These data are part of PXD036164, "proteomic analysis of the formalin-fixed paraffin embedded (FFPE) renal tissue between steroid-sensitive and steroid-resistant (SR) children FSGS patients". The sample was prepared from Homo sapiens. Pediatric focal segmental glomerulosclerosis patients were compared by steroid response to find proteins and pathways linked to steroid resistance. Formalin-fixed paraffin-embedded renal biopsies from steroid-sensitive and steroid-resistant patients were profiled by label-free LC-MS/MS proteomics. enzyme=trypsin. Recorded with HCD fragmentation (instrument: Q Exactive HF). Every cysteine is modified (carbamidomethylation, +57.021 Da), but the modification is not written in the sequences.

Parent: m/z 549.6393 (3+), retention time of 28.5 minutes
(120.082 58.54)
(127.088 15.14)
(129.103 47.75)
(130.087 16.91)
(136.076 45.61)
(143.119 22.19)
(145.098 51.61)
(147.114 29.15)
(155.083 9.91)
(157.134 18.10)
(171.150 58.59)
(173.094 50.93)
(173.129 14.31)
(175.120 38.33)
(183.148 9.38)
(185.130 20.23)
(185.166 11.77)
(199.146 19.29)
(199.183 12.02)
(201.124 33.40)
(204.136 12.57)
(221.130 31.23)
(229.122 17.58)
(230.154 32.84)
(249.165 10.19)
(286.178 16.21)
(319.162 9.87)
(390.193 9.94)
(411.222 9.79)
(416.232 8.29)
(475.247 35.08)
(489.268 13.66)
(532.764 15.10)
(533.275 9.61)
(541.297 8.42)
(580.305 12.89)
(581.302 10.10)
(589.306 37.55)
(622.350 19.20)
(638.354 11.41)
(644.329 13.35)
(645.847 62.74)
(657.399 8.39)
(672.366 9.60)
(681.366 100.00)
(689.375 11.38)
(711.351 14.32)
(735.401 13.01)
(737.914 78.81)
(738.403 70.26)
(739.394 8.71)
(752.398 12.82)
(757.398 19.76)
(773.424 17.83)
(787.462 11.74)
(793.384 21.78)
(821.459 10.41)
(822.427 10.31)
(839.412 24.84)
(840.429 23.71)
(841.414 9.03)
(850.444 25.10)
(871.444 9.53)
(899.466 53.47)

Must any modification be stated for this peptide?
No, there is none to report.

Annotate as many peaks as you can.
y1 +R (175.120); y7 (793.384); y8^2 +R (475.247); y9^2 +D (532.764); y10^2 +L (589.306); y11^2 +L (645.847); y12^2 +A (681.366); y13^2 +L (737.914); y14^2 +A (773.424); b2 +TA (173.094); b3 +L (286.178); y10-H2O^2 (580.305); y12-H2O^2 (672.366); b2-H2O (155.083); a2 (145.098); immonium Y (136.076)

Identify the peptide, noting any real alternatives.
TALALLDRPSEYAAR
Est. probability: 99%

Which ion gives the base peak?
m/z 681.366 is due to y12^2, that is, the last 12 residues (ALLDRPSEYAAR), charge 2+.

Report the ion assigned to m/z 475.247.
m/z 475.247 is identified as y8^2, representing the last 8 residues (RPSEYAAR), charge 2+.

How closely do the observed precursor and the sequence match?
The theoretical m/z is 549.6335, which gives an error of +10.5 ppm.